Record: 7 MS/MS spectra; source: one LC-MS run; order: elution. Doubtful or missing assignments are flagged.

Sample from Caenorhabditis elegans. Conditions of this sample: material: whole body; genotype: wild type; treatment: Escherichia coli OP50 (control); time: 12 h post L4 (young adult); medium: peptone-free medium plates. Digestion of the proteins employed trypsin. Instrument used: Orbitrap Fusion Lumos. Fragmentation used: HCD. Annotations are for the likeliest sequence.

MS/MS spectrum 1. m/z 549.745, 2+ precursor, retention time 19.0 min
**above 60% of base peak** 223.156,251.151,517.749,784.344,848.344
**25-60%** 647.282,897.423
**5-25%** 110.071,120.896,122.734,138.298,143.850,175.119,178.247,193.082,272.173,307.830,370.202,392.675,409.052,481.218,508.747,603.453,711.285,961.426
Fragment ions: y1 +R 175.119 | y5 711.285 | y6 +H 848.344 | y7 +L 961.426 | y7++ 481.218 | b2 +HL 251.151 | y5-CH4SO 647.282 | y6-CH4SO 784.344 | y7-CH4SO 897.423 | b3-H2O 370.202 | a2 223.156 | prec-CH4SO++ 517.749 | immonium H 110.071
Proposed peptide: HLHMEM[Oxidation]ER (weak, 60%); HLHM[Oxidation]EMER (weak, 40%)
Positional isomers that this scan does not fully resolve.
From protein: Large ribosomal subunit protein uL6 (rpl-9, Q95Y90)

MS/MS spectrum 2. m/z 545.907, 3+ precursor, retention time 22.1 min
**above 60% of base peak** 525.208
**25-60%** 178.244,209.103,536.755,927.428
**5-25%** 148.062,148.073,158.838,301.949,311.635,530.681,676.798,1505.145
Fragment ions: y7 927.428 | b2 +HA 209.103 | b5 +SDN 525.208 | b6++ +P 311.635
Proposed peptide: HASDNPSC[Carbamidomethyl]SEEFKK (strong, 90%)
PTMs: carbamidomethylation on C8
Theoretical neutral mass: 1634.6995 Da
From protein: DUF19 domain-containing protein (CELE_F55B11.2, O17891)

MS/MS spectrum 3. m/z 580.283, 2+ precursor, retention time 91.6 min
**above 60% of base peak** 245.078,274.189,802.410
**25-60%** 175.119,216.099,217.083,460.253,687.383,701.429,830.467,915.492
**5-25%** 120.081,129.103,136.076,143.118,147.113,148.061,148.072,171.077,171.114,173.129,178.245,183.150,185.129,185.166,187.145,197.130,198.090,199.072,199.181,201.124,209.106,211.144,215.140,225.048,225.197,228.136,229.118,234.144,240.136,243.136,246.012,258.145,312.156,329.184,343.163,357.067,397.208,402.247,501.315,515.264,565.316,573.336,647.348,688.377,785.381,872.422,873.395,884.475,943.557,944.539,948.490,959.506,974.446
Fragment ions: y1 +R 175.119 | y2 +V 274.189 | y4 +AD 460.253 | y5 +I 573.336 | y6 +N 687.383 | y7 +D 802.410 | y8 +I 915.492 | b2 +DE 245.078 | y7-NH3 785.381 | a2 217.083 | int. IA 185.129 | int. ID-CO 201.124 | int. EI-CO 215.140 | int. NI 228.136 | int. ID 229.118 | int. EI 243.136 | int. IDN 343.163
Proposed peptide: DEIDNIADVR (very strong, 99%)
PTMs: none
Theoretical neutral mass: 1158.5517 Da
From protein: Probable mitochondrial import inner membrane translocase subunit tin-44 (tin-44, O02161)

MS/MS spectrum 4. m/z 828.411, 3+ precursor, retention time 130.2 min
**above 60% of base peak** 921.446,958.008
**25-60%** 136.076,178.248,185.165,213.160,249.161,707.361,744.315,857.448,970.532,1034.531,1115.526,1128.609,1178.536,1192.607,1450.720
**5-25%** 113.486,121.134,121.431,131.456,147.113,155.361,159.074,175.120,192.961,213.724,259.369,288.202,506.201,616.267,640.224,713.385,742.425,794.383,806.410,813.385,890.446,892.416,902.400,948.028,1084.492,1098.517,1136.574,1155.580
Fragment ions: y1 +R 175.120 | y6 707.361 | y7 +V 806.410 | y8 +D 921.446 | y9 +I 1034.531 | y11 +SA 1192.607 | b7 892.416 | b10 +QTG 1178.536 | y7-CH4SO 742.425 | y8-CH4SO 857.448 | y9-CH4SO 970.532 | y11-CH4SO 1128.609 | a2 249.161 | int. PEEM[Oxidation]I 616.267 | immonium Y 136.076
Proposed peptide: IYPEEM[Oxidation]IQTGISAIDVM[Oxidation]NSIAR (strong, 90%)
PTMs: oxidation on M6 and oxidation on M17
Theoretical neutral mass: 2482.2084 Da

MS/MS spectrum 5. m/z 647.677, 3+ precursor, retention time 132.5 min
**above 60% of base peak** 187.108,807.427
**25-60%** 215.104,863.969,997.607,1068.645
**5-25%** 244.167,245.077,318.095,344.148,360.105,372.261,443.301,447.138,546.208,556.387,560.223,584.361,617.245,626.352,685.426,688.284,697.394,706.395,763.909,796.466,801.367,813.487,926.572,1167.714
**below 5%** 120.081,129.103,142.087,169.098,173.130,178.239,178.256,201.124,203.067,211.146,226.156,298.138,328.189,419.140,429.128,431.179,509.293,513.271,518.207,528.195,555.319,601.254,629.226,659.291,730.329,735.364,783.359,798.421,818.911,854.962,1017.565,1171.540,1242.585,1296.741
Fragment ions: y2 +PK 244.167 | y3 +K 372.261 | y4 +A 443.301 | y5 +L 556.387 | y6 +E 685.426 | y7 +Q 813.487 | y8 +I 926.572 | y9 +A 997.607 | y10 +A 1068.645 | y11 +V 1167.714 | y11++ 584.361 | y13++ +DE 706.395 | y14++ +D 763.909 | y15++ +S 807.427 | y16++ +I 863.969 | b2 +DV 215.104 | b3 +I 328.189 | y1-H2O 129.103 | y2-H2O 226.156 | y7-NH3 796.466 | y13-H2O++ 697.394 | y15-H2O++ 798.421 | y16-H2O++ 854.962 | a2 187.108 | int. IS-CO 173.130 | int. IS 201.124 | int. SD 203.067 | int. DE 245.077 | int. SDD 318.095 | int. DEV 344.148 | int. DDE 360.105 | int. ISDD 431.179 | int. SDDE 447.138
Proposed peptide: DVISDDEVAAIQELAKPK (very strong, 99%)
PTMs: none
Theoretical neutral mass: 1940.0102 Da
From protein: Prolyl 4-hydroxylase subunit alpha-1 (dpy-18, Q10576)

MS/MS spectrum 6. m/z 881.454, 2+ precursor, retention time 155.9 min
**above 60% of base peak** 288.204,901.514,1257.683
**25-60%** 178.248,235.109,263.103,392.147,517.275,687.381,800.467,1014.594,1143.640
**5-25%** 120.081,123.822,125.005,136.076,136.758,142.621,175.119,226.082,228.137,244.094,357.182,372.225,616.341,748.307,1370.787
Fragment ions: y1 +R 175.119 | y2 +L 288.204 | y4 +ND 517.275 | y5 +V 616.341 | y6 +A 687.381 | y7 +I 800.467 | y8 +T 901.514 | y9 +L 1014.594 | y10 +E 1143.640 | y11 +N 1257.683 | b2 +DF 263.103 | b3 +E 392.147 | a2 235.109 | int. NE-H2O 226.082 | int. IN 228.137 | int. NE 244.094 | immonium F 120.081
Proposed peptide: DFEINELTIAVNDLR (very strong, 99%)
PTMs: none
Theoretical neutral mass: 1760.8945 Da
From protein: Troponin I 4 (tni-4, O44572)

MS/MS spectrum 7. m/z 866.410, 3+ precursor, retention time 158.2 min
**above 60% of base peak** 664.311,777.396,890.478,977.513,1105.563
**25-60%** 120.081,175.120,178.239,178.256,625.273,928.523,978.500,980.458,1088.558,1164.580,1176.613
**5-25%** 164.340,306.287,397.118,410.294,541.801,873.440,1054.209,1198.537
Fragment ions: y1 +R 175.120 | y5 664.311 | y6 +L 777.396 | y7 +I 890.478 | y8 +S 977.513 | y9 +Q 1105.563 | y10 +A 1176.613 | b10++ 625.273 | y9-NH3 1088.558 | immonium F 120.081
Proposed peptide: ENM[Oxidation]KPDELFEATAQSILSC[Carbamidomethyl]LER (strong, 90%)
PTMs: oxidation on M3 and carbamidomethylation on C19
Theoretical neutral mass: 2596.2149 Da
From protein: Proteasome subunit beta type-3 (pbs-3, Q23237)